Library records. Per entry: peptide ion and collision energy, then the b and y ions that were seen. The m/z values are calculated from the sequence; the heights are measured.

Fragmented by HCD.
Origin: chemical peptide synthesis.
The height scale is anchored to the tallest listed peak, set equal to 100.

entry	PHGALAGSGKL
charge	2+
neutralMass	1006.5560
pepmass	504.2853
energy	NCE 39
| Peak m/z | intensity [%] | assignment |
| ----- | ----- | ----- |
| 910.510 | 6 | y10 |
| 773.452 | 25 | y9 |
| 748.374 | 7 | b9 |
| 716.430 | 5 | y8 |
| 691.352 | 4 | b8 |
| 645.393 | 6 | y7 |
| 604.320 | 8 | b7 |
| 547.299 | 7 | b6 |
| 532.309 | 14 | y6 |
| 476.262 | 10 | b5 |
| 461.272 | 19 | y5 |
| 455.759 | 26 | y10++ |
| 438.738 | 2 | b10++ |
| 404.250 | 6 | y4 |
| 363.178 | 16 | b4 |
| 317.218 | 12 | y3 |
| 292.140 | 12 | b3 |
| 260.197 | 22 | y2 |
| 235.119 | 100 | b2 |
| 132.102 | 4 | y1 |

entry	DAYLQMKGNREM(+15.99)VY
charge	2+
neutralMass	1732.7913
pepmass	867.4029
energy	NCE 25
| Peak m/z | intensity [%] | assignment |
| ----- | ----- | ----- |
| 1271.587 | 22 | y10 |
| 1143.529 | 35 | y9 |
| 1012.488 | 43 | y8 |
| 907.434 | 9 | b8 |
| 884.393 | 78 | y7 |
| 827.372 | 13 | y6 |
| 809.889 | 61 | y13++ |
| 776.866 | 100 | b13++ |
| 774.371 | 39 | y12++ |
| 727.332 | 39 | b12++ |
| 722.318 | 26 | b6 |
| 713.329 | 9 | y5 |
| 692.839 | 39 | y11++ |
| 653.814 | 9 | b11++ |
| 636.297 | 17 | y10++ |
| 591.277 | 26 | b5 |
| 463.219 | 43 | b4 |
| 428.185 | 4 | y3 |
| 350.135 | 91 | b3 |

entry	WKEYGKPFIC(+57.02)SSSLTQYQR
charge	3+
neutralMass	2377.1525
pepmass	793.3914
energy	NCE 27
| Peak m/z | intensity [%] | assignment |
| ----- | ----- | ----- |
| 1586.763 | 42 | y13 |
| 1342.642 | 16 | y11 |
| 1229.558 | 48 | y10 |
| 1149.609 | 7 | b9 |
| 1102.528 | 8 | b18++ |
| 1096.544 | 20 | y18++ |
| 1069.527 | 45 | y9 |
| 1036.525 | 6 | b8 |
| 1032.496 | 94 | y17++ |
| 982.495 | 30 | y8 |
| 967.975 | 46 | y16++ |
| 956.967 | 3 | b16++ |
| 895.463 | 29 | y7 |
| 886.443 | 23 | y15++ |
| 857.933 | 9 | y14++ |
| 842.414 | 5 | b14++ |
| 808.431 | 23 | y6 |
| 793.885 | 100 | y13++ |
| 792.404 | 12 | b6 |
| 785.872 | 6 | b13++ |
| 745.359 | 3 | y12++ |
| 742.356 | 5 | b12++ |
| 698.840 | 5 | b11++ |
| 695.347 | 48 | y5 |
| 655.324 | 6 | b10++ |
| 615.283 | 3 | y10++ |
| 607.287 | 6 | b4 |
| 594.299 | 17 | y4 |
| 575.308 | 5 | b9++ |
| 466.241 | 15 | y3 |
| 445.232 | 4 | b7++ |
| 444.224 | 26 | b3 |
| 315.182 | 26 | b2 |
| 303.178 | 6 | y2 |
| 175.119 | 10 | y1 |

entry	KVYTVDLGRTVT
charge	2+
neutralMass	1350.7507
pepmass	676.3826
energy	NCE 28
| Peak m/z | intensity [%] | assignment |
| ----- | ----- | ----- |
| 1223.663 | 30 | y11 |
| 1124.595 | 100 | y10 |
| 1032.584 | 1 | b9 |
| 961.531 | 42 | y9 |
| 860.484 | 27 | y8 |
| 819.461 | 5 | b7 |
| 761.415 | 47 | y7 |
| 706.377 | 15 | b6 |
| 646.388 | 38 | y6 |
| 616.854 | 58 | b11++ |
| 591.350 | 14 | b5 |
| 567.319 | 13 | b10++ |
| 562.801 | 2 | y10++ |
| 533.304 | 19 | y5 |
| 516.795 | 5 | b9++ |
| 492.282 | 7 | b4 |
| 476.283 | 2 | y4 |
| 391.234 | 16 | b3 |
| 228.171 | 27 | b2 |
| 219.134 | 1 | y2 |
| 120.066 | 1 | y1 |